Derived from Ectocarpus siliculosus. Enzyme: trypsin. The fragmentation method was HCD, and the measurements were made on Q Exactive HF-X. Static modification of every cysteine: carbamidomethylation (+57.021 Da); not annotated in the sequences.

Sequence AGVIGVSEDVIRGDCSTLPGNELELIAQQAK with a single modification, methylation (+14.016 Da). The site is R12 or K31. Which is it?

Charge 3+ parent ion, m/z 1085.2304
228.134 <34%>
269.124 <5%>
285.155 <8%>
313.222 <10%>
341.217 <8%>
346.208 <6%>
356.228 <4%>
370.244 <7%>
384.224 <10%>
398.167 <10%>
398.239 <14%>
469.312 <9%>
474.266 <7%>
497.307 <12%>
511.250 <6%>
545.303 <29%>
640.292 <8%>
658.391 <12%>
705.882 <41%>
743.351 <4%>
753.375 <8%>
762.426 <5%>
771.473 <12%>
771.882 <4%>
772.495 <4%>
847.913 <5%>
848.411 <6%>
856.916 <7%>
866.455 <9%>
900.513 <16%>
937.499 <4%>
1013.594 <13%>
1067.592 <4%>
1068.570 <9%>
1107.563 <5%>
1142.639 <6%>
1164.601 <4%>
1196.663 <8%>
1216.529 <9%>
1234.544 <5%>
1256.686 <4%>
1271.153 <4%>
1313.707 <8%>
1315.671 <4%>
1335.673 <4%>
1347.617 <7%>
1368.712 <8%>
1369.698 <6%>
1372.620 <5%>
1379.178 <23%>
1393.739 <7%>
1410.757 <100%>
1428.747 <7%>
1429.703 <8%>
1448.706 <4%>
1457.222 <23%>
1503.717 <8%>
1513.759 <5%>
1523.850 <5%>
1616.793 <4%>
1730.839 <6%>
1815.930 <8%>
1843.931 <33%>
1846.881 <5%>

The modification resides on R12; written in full, AGVIGVSEDVIR(+14.02)GDCSTLPGNELELIAQQAK. With the modification on R12 there is a fit to y13^2 at 705.882, y13 at 1410.757 and b18 at 1843.931; with it on K31 there is not.

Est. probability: 0.98
Marked peaks:
1410.757: y13
705.882: y13^2
228.134: b3
1843.931: b18
545.303: y5
1457.222: y27^2
1379.178: y25^2
900.513: y8
398.239: b5
1013.594: y9
771.473: y7
658.391: y6
497.307: b6
398.167: int PGNE
313.222: a4
469.312: a6
1313.707: y12
640.292: int PGNELE
1815.930: a18
341.217: b4
856.916: b17-H2O^2
474.266: y4
1393.739: y13-NH3
370.244: a5
1142.639: y10
1730.839: b17
346.208: y3
511.250: int PGNEL
762.426: y14^2
269.124: int PGN
1107.563: y20^2
1523.850: y14
1513.759: y28^2
1335.673: y24^2
1271.153: y23^2
1256.686: y11
1448.706: y27-NH3^2
771.882: b15^2